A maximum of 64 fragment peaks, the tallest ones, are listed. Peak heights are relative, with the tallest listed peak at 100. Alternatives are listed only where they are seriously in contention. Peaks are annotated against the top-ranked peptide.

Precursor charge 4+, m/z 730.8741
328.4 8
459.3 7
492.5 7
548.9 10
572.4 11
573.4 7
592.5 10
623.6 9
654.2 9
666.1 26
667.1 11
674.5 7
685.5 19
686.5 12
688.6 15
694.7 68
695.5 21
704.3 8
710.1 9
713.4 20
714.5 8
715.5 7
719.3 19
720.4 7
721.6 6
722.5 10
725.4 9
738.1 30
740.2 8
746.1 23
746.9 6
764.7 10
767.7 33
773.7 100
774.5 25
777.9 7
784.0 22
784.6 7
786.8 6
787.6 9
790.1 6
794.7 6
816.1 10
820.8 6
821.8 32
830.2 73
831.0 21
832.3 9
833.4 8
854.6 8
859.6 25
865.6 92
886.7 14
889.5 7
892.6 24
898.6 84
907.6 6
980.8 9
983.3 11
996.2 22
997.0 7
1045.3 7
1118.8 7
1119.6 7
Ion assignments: 725.4 y7+; 854.6 y8+; 983.3 y9+; 548.9 y10++; 592.5 y11++; 666.1 y12++; 694.7 y13++; 738.1 y14++; 773.7 y15++; 830.2 y16++; 886.7 y17++; 980.8 y19++; 654.2 y19+++; 1045.3 y20++; 1118.8 y21++; 784.0 y22+++; 821.8 y23+++; 865.6 y24+++; 898.6 y25+++; 328.4 b3+; 459.3 b4+; 572.4 b5+; 832.3 b7+; 767.7 b14++; 685.5 b6+ or y13-H2O++
Rank 1: DLVMLLFETSLLASGFSLEEPGTHASR
Est. probability: 99%
Mods: none
Precursor mass error: -0.5 ppm
Observed mass: 2919.467 Da

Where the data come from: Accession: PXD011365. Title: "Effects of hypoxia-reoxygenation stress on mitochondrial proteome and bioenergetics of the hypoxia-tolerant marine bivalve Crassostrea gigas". Species: Magallana gigas. Recorded for this sample: material: gill mitochondria; extract: phosphoprotein-enriched mitochondrial proteins. The peptides come from proteins digested with trypsin. The fragment scans are low resolution (about ±0.5 m/z).